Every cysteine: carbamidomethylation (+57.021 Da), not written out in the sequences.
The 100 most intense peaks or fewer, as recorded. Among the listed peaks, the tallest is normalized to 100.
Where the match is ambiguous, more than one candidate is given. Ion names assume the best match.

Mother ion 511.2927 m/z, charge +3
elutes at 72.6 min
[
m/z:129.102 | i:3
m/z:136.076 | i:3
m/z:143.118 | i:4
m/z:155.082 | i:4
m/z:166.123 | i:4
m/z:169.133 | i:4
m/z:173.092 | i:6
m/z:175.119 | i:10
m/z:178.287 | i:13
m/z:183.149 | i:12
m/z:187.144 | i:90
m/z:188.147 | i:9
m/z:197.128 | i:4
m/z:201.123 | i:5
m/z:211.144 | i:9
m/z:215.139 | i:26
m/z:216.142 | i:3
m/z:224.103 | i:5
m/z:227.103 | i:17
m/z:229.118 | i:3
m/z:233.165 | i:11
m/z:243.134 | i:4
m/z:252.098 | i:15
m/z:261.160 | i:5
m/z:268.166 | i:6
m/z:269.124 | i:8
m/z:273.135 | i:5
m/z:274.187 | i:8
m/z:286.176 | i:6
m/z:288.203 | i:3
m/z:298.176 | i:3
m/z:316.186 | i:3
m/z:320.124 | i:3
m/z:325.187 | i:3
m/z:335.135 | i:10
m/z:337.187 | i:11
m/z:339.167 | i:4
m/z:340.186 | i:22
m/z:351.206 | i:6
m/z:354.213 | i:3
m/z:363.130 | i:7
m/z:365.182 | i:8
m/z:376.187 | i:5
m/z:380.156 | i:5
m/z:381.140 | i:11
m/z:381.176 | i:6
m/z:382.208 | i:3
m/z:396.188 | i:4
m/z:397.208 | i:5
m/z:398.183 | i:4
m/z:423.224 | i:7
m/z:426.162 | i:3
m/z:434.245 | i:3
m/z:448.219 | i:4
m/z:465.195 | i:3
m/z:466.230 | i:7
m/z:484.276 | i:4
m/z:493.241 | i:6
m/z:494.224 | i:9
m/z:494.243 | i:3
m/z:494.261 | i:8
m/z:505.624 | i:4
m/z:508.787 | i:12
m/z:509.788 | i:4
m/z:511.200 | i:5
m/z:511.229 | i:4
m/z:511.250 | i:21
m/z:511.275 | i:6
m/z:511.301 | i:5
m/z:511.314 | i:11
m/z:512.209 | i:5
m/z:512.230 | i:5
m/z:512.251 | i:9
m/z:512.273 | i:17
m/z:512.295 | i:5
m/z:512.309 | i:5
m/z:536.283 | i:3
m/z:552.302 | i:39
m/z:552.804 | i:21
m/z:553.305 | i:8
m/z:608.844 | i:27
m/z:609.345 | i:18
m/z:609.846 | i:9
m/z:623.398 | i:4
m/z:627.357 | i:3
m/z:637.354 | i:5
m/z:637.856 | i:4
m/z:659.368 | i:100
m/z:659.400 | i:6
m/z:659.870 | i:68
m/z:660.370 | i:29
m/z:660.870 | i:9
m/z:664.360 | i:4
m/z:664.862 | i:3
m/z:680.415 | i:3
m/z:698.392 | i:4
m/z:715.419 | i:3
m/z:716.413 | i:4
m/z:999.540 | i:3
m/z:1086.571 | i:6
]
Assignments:
* 175.119 = y1
* 715.419 = y6
* 508.787 = y9^2+
* 552.302 = y10^2+
* 608.844 = y11^2+
* 659.368 = y12^2+
* 215.139 = b2
* 316.186 = b3
* 627.357 = y5-17
* 698.392 = y6-17
* 999.540 = y9-17
* 1086.571 = y10-17
* 197.128 = b2-18
* 298.176 = b3-18
* 187.144 = a2
* 201.123 = int(LS)
* 188.147 = a2 M+1
* 216.142 = b2 M+1
* 552.804 = y10^2+ M+1
* 553.305 = y10^2+ M+2
* 609.345 = y11^2+ M+1
* 609.846 = y11^2+ M+2
* 659.870 = y12^2+ M+1
* 660.370 = y12^2+ M+2
* 660.870 = y12^2+ M+3
Leading candidate: TLTLSGMLAEAIRR - 0.99
Elemental formula: C65H118N20O20S | Theoretical neutral mass: 1530.8552 Da | Share of listed intensity explained: 52% | Order taken from the database: T1-L2, G6-L8, A9-R13

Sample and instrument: The sample analysed here came from Escherichia coli. Experimental condition: run type: fraction series; strain: K12; material: affinity pull-down eluate from cell lysate; genotype: SPA-tagged nusG; treatment: anti-FLAG pull-down, bait NusG; extract: sulfo-SDA crosslinked tryptic peptides, peptide size exclusion fraction; fraction: SEC fraction 10. The proteins had been digested by trypsin. The instrument used was Orbitrap Fusion Lumos.